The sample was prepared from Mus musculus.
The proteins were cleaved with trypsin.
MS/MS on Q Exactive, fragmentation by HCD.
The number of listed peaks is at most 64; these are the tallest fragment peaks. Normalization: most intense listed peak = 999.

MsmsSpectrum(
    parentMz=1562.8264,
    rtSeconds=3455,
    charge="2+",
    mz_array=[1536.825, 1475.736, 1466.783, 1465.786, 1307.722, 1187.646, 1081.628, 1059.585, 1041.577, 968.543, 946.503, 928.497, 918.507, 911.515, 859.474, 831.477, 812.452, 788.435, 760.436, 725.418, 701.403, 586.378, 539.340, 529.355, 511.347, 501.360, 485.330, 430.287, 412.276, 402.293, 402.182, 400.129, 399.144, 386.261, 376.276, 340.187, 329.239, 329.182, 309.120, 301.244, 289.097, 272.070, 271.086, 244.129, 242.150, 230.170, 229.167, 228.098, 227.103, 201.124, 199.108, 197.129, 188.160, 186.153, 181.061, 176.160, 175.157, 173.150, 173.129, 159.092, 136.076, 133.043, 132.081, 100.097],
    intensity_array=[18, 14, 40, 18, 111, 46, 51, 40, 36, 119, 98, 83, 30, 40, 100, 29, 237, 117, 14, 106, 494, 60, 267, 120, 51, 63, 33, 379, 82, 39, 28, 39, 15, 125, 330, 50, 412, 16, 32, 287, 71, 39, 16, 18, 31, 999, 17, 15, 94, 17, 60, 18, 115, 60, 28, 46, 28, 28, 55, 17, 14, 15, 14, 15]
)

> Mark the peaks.
immonium C(cam) at 133.043, immonium Y at 136.076, immonium W at 159.092, internal TV-CO at 173.129, internal TP at 199.108, internal TV at 201.124, internal PE at 227.103, cleaved tag at 230.170, internal LQ at 242.150, internal GVS at 244.129, internal QC[Carbamidomethyl] at 289.097, a1 at 301.244, internal SLQ at 329.182, b1 at 329.239, internal PEI at 340.187, y1 at 376.276, internal LQC[Carbamidomethyl] at 402.182, a2 at 402.293, b2-H2O at 412.276, b2 at 430.287, a3 at 501.360, b3-H2O at 511.347, b3 at 529.355, y2 at 539.340, b4 at 586.378, b5 at 701.403, y3 at 725.418, a6 at 760.436, b6 at 788.435, y4 at 812.452, a7 at 831.477, b7 at 859.474, y5 at 911.515, a8 at 918.507, b8-H2O at 928.497, b8 at 946.503, y6 at 968.543, b9-H2O at 1041.577, b9 at 1059.585, y7 at 1081.628, b10 at 1187.646, y9 at 1307.722, y11 at 1465.786, b12 at 1475.736, y12 at 1536.825

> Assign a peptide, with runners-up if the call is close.
[TMT6plex]-VTVGDSASLQC[Carbamidomethyl]QLAGTPEIGVSWYK[TMT6plex] - 0.99

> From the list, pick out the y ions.
y1, y2, y3, y4, y5, y6, y7, y9, y11 and y12.

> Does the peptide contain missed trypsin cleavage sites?
Zero.

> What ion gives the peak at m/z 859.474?
m/z 859.474 represents b7, namely the first 7 residues (VTVGDSA), charge 1+.